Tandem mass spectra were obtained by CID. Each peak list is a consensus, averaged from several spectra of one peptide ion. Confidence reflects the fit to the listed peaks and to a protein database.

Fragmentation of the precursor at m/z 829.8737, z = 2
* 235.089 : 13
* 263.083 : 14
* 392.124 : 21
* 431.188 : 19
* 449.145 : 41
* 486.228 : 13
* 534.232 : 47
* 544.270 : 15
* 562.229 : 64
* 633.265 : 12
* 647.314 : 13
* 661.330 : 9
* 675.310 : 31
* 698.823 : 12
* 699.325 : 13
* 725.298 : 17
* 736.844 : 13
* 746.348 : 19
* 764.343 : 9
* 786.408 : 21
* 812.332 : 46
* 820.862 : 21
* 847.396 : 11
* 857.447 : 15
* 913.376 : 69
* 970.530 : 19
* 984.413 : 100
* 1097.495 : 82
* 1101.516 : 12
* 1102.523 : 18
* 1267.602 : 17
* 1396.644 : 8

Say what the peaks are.
725.298 -> y6, 812.332 -> y7 +S, 913.376 -> y8 +T, 984.413 -> y9 +A, 1267.602 -> y12 +GII, 1396.644 -> y13 +E, 698.823 -> y13 2+, 764.343 -> y14 2+ +M, 263.083 -> b2 +MM, 392.124 -> b3 +E, 449.145 -> b4 +G, 562.229 -> b5 +I, 675.310 -> b6 +I, 746.348 -> b7 +A, 847.396 -> b8 +T, 1097.495 -> b10 +SY, 235.089 -> a2, 534.232 -> a5, 647.314 -> a6, 820.862 -> p-H2O 2+, 431.188 -> int(MEGI), 699.325 -> y13 2+ M+1

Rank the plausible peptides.
MMEGIIATSYNEGDK (99%)

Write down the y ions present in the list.
y6, y7, y8, y9, y12, y13 and y14.